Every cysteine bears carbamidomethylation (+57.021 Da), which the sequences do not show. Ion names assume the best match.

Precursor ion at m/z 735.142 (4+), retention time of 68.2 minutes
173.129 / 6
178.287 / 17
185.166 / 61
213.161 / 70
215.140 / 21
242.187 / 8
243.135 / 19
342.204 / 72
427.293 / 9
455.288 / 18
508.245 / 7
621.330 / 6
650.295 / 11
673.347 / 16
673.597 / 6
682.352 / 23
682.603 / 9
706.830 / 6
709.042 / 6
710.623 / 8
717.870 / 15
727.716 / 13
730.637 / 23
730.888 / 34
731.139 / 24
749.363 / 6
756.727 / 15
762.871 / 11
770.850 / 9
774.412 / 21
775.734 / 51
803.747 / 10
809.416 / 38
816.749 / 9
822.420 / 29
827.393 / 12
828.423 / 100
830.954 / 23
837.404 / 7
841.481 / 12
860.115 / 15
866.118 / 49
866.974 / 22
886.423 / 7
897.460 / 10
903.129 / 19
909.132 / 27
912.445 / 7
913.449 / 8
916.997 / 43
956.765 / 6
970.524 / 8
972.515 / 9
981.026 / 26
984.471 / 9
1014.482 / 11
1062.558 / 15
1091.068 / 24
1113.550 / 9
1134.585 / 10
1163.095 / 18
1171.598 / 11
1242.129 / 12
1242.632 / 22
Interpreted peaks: 650.295 [y5]; 749.363 [y6 +V]; 886.423 [y7 +H]; 1014.482 [y8 +Q]; 1113.550 [y9 +V]; 682.352 [y11²⁺ +HL]; 717.870 [y12²⁺ +A]; 774.412 [y13²⁺ +L]; 830.954 [y14²⁺ +I]; 916.997 [y16²⁺ +TA]; 981.026 [y17²⁺ +Q]; 1062.558 [y18²⁺ +Y]; 1091.068 [y19²⁺ +G]; 727.716 [y19³⁺]; 1134.585 [y20²⁺ +S]; 756.727 [y20³⁺]; 1163.095 [y21²⁺ +G]; 775.734 [y21³⁺]; 809.416 [y22³⁺ +T]; 1242.129 [y23²⁺ +G]; 828.423 [y23³⁺]; 866.118 [y24³⁺ +I]; 909.132 [y25³⁺ +E]; 213.161 [b2 +VL]; 342.204 [b3 +E]; 455.288 [b4 +I]; 673.347 [y11-H2O²⁺]; 972.515 [y17-NH3²⁺]; 185.166 [a2]; 427.293 [a4]; 730.637 [precursor-H2O⁴⁺]; 730.888 [precursor-NH3⁴⁺]; 215.140 [internal-LE-CO]; 243.135 [internal-LE]; 731.139 [precursor-NH3⁴⁺ M+1]; 1242.632 [y23²⁺ M+1]
Rank 1: VLEIGTGSGYQTAILAHLVQHVCSVER (prob. 99%)
Share of listed intensity explained: 77%; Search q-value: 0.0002; Protein match: Protein-L-isoaspartate O-methyltransferase (pcm, P0A7A6); Position in protein: 79-105; Precursor neutral mass: 2936.539 Da; Order taken from the database: V1-L2, T12-A13, H17-L18, C23-R27

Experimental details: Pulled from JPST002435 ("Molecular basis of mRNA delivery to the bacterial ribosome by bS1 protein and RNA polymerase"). The biological material was derived from Escherichia coli. Sample conditions: fraction: peptide SEC fraction 7. Digested with trypsin. Spectra were acquired by HCD fragmentation; the instrument was Orbitrap Fusion Lumos.